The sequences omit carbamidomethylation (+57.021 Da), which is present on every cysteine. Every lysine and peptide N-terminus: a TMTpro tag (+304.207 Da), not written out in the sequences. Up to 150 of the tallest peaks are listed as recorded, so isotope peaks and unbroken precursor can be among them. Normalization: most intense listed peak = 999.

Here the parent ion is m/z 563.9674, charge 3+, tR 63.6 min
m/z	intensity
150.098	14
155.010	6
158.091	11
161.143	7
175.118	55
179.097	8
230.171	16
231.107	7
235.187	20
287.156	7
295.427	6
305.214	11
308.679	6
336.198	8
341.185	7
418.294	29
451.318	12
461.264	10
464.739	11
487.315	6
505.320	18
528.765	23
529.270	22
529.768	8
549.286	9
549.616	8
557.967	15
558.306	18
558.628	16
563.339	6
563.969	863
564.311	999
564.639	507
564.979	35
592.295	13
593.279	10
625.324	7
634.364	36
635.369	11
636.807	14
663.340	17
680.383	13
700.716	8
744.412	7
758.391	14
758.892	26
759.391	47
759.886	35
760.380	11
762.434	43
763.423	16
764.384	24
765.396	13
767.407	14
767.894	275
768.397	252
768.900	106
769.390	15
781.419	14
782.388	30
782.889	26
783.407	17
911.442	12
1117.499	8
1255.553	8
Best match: ISEQFTAMFRR
Confidence in the match: 0.99
Elemental formula: C69[13C]7H121N19[15N]2O20S
Monoisotopic mass: 1688.8993 Da
Precursor error: -11.2 ppm
Bonds covered: 6 of 10
Observed mass: 1688.880 Da
Order not fixed by the main ion series: T6-R10
Annotated peaks: 563.97: parent+++; 175.12: y1; 762.43: b4; 634.36: b3; 418.29: b1; 764.38: y6-NH3; 528.77: y8++; 529.27: y8++ iso1; 558.31: parent-H2O+++ iso1; 505.32: b2; 663.34: y5-NH3; 557.97: parent-H2O+++; 758.39: b10++; 636.81: y10++; 781.42: y6; 592.30: y4-NH3; 911.44: y7-NH3; 635.37: b3 iso1; 305.21: intact tag; 464.74: y7++; 158.09: y1-NH3; 461.26: y3-NH3; 593.28: y9++; 1255.55: y10-NH3; 529.77: y8++ iso2; 744.41: b4-H2O; 487.32: b2-H2O

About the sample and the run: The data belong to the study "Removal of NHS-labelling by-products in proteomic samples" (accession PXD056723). Organisms in this study: Homo sapiens and Bos taurus. Sample conditions: strain: Expi293; material: cell line tryptic peptides; treatment: Tris quench. Protein cleavage by trypsin. The instrument was Orbitrap Ascend, and the fragmentation method was HCD.